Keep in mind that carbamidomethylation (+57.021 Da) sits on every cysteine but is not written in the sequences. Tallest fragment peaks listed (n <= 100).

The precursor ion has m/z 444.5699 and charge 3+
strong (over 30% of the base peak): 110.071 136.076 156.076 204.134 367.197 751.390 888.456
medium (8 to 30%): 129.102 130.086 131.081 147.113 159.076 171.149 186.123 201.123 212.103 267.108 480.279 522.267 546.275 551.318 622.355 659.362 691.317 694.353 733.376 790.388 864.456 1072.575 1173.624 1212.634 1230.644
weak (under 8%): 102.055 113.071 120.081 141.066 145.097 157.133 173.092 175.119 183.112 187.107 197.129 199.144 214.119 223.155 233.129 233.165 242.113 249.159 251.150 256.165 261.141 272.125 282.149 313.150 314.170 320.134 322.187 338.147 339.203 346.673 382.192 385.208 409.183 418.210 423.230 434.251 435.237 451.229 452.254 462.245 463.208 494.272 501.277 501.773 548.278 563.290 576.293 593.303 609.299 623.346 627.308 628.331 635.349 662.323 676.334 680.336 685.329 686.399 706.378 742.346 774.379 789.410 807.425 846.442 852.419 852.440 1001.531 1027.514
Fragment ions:
147.113: y1 +K
204.134: y2 +G
367.197: y3 +Y
480.279: y4 +L
551.318: y5 +A
622.355: y6 +A
751.390: y7 +E
888.456: y8 +H
1001.531: y9 +L
501.277: y9^2
1072.575: y10 +A
1173.624: y11 +T
1230.644: y12 +G
159.076: b2 +TG
852.419: b9
593.303: b12^2 +LYG
129.102: y1-18
130.086: y1-17
186.123: y2-18
187.107: y2-17
1212.634: y12-18
141.066: b2-18
242.113: b3-18
313.150: b4-18
563.290: b6-18
282.149: b6-18^2
346.673: b7-18^2
382.192: b8-18^2
131.081: a2
145.097: int TA-28
173.092: int TA
223.155: int LH-28
251.150: int LH
256.165: int AAL
267.108: int HE
272.125: int EAA
320.134: int HEA-18
322.187: int ALH
338.147: int HEA
385.208: int EAAL
409.183: int HEAA
451.229: int ALHE
102.055: imm(E)
110.071: imm(H)
136.076: imm(Y)
Rank 1: TGTALHEAALYGK
Match confidence: 99%
Other contenders: none
Chemical formula: C59H94N16O19
Theoretical neutral mass: 1330.6881 Da
Precursor error: -0.2 ppm
Precursor neutral mass: 1330.688 Da

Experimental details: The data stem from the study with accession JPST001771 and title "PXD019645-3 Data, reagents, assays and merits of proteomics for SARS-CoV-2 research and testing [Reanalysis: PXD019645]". Experimental condition: material: cells. Proteolytic enzyme: trypsin. The instrument used was Orbitrap Fusion Lumos.